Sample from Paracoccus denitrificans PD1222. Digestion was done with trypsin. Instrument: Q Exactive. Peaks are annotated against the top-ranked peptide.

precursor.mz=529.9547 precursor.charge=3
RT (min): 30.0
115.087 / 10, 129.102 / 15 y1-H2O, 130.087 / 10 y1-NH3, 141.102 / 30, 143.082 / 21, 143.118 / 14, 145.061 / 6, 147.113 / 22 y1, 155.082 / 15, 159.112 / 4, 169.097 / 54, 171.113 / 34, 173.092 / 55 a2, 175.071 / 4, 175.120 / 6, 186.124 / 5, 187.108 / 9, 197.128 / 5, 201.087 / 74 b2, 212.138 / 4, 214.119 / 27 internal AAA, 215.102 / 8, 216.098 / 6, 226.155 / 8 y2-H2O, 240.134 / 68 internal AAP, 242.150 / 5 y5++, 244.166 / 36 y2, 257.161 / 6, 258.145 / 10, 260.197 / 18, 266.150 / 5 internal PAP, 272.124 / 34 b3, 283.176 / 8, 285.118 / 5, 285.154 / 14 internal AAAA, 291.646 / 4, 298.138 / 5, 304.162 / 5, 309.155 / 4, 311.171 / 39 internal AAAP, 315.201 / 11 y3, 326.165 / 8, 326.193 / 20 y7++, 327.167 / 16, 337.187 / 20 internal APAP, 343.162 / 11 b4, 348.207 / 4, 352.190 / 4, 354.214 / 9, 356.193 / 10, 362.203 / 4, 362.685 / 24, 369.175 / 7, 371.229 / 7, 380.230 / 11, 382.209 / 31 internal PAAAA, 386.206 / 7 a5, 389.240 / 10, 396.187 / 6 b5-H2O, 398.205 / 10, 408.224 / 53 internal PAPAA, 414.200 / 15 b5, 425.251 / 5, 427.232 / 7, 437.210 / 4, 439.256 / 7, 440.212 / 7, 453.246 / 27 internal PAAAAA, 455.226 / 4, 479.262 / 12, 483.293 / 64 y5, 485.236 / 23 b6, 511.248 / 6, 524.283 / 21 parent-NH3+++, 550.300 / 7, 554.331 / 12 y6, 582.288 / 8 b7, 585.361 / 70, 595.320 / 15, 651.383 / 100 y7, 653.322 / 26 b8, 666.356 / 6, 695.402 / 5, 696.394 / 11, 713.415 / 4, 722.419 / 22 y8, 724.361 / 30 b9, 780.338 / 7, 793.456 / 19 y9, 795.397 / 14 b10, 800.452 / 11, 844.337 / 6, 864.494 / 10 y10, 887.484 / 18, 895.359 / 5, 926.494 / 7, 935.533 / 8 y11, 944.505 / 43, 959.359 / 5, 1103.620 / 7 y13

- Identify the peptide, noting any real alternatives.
  AEAAAAPAAAAAPAPAAPK
Est. probability: 0.99
Looks chimeric with: LGSSQPVELK (2+, m/z 529.30): b2 171.113, b3 258.145, y2 260.197, y3 389.240, y5 585.361, y6 713.415, y7 800.452, y8 887.484, y9 944.505